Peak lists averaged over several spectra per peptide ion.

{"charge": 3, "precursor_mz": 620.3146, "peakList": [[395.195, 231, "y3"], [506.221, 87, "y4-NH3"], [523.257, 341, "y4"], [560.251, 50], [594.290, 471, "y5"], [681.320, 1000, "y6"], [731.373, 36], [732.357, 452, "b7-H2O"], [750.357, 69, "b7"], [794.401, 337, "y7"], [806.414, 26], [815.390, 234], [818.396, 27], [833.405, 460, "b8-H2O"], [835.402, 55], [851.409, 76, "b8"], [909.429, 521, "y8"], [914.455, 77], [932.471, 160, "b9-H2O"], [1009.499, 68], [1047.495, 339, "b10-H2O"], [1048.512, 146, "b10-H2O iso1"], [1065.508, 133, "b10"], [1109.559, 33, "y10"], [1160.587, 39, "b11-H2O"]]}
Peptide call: EPATHTLTVDLSAQGYR
Probability correct: 99%
Chemical formula: C80H127N23O28
Calculated monoisotopic mass: 1857.9221 Da
Matched intensity: 90%
Stretches of unproven order: E1-L7, G15-R17

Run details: This sample is of Zea mays origin. The fragments were produced by CID.